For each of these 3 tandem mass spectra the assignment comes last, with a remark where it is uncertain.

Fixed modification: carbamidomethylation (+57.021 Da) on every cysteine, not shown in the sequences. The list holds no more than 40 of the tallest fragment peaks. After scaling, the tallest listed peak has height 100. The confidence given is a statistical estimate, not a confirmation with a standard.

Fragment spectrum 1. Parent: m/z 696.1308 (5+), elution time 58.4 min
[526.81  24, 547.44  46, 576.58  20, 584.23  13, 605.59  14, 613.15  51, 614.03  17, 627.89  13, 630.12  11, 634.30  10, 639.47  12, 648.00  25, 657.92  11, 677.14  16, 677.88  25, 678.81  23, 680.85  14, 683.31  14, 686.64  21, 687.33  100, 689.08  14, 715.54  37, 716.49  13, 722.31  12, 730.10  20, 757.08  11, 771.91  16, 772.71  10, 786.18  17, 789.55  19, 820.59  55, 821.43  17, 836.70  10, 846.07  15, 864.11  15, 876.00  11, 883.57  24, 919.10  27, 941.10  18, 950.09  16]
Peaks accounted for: 715.54: y12²⁺; 820.59: y14²⁺ +PI; 864.11: y15²⁺ +S; 950.09: y17²⁺ +GD; 648.00: b11²⁺; 789.55: b13²⁺ +PW; 919.10: b16²⁺ +GDS; 613.15: b16³⁺
Putative IDs:
- IKDIRMMYGVSPWGDSPIDFEDSAHVPCPR selected as M+1 - 90%

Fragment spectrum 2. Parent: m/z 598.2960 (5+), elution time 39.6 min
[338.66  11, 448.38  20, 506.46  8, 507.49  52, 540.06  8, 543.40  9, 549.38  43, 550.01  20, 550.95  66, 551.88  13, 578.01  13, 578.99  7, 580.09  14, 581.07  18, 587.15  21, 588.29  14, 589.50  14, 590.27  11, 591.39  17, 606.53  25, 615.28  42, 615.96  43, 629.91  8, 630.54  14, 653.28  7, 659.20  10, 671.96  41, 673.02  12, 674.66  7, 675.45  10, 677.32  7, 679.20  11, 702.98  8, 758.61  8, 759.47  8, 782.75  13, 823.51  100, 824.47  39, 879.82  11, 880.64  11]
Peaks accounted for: 507.49: y9²⁺; 550.95: y10²⁺ +S; 615.28: y11²⁺ +E; 671.96: y12²⁺ +I; 823.51: b15²⁺; 549.38: b15³⁺; 879.82: b16²⁺ +I; 587.15: b16³⁺; 659.20: b18³⁺ +ES; 758.61: y6 or b14²⁺
Putative IDs:
- CDLRANLVKN[Deamidated]GCGGEIESPASSFHVLR - 55%
- CDLRAN[Deamidated]LVKNGCGGEIESPASSFHVLR - 5%
- CDLR[Deamidated]ANLVKNGCGGEIESPASSFHVLR - 5%
- another sequence or form - 35%
The fragments leave the site open.

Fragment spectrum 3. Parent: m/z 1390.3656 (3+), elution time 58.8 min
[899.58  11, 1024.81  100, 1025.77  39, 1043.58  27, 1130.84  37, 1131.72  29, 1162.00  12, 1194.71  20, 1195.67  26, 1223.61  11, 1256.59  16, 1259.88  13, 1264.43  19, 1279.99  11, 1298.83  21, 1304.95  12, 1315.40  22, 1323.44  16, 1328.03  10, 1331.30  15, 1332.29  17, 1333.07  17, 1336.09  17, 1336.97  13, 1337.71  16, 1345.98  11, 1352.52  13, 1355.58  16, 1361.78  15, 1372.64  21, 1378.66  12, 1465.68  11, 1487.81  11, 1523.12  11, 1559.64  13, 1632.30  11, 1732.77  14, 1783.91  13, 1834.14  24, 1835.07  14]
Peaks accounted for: 899.58: y18²⁺; 1024.81: y20²⁺ +HL; 1130.84: y22²⁺ +PD; 1194.71: y23²⁺ +K; 1323.44: y25²⁺ +QE; 1372.64: y26²⁺ +V; 1465.68: y27²⁺ +W; 1523.12: y28²⁺ +N[Deamidated]; 1328.03: y38³⁺; 1559.64: b30²⁺; 1361.78: y14-H2O or y39³⁺
Putative IDs:
- STTGAVTTGNYAN[Deamidated]WVQEKPDHLFTGLIGGTNNRAPGVPAR - 50%
- STTGAVTTGN[Deamidated]YANWVQEKPDHLFTGLIGGTNNRAPGVPAR - 30%
- another sequence or form - 20%
The fragments leave the site open.

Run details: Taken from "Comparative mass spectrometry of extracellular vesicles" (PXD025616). Species listed for the study: Homo sapiens and Mus musculus. The study profiles proteins on extracellular vesicles from highly and poorly metastatic breast cancer cell lines, human and mouse, to find metastasis-related EV cargo such as integrins. It also pulls down integrin alpha-v (ITGAV) and associated proteins from human breast cancer cell lysates to find proteins that may shuttle integrins into EVs. The proteins were cleaved with trypsin. Setup: Orbitrap Fusion Lumos, CID. Low-resolution MS/MS; allow 0.5 m/z on fragment masses.